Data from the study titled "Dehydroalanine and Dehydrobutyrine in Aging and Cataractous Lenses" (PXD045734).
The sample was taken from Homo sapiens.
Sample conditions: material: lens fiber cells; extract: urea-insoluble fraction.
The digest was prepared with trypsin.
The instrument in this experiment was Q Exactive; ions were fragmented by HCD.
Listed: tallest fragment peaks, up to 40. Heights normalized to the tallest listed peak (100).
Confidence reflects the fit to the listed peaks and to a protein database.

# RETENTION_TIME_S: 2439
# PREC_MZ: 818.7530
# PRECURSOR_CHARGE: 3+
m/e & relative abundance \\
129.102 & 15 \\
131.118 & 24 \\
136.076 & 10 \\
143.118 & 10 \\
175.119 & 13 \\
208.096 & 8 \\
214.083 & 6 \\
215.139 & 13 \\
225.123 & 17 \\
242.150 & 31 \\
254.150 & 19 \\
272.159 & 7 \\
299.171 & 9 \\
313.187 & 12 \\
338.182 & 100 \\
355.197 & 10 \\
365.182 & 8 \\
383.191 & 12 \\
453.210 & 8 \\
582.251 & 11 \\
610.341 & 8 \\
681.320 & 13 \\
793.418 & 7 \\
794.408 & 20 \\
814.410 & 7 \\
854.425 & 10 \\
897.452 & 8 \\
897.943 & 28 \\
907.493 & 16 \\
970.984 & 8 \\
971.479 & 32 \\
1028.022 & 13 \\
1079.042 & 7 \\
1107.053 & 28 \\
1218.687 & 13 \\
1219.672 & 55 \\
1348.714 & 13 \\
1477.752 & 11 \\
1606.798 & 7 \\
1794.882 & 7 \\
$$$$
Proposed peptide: LQGTLFSTEEEPSKLLVQ(+0.98)N(+0.98)YR
Estimated confidence: 0.99
Formula: C109H172N26O38
Monoisotopic mass: 2453.2326 Da
Explained intensity: 80%
Cleavages seen: 17 of 20
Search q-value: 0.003
Measured neutral mass: 2453.237 Da
Order taken from the database: L1-Q2, P12-K14
Explained peaks:
- 175.119: y1
- 338.182: y2
- 453.210: y3
- 582.251: y4
- 681.320: y5
- 794.408: y6
- 907.493: y7
- 1219.672: y10
- 610.341: y10++
- 1348.714: y11
- 1477.752: y12
- 1606.798: y13
- 854.425: y14++
- 1794.882: y15
- 897.943: y15++
- 971.479: y16++
- 1028.022: y17++
- 1107.053: y19++
- 242.150: b2
- 299.171: b3
- 225.123: b2-NH3
- 383.191: b4-NH3
- 215.139: int. TL
- 254.150: int. GTL-H2O
- 272.159: int. GTL
- 313.187: int. PSK
- 136.076: imm(Y)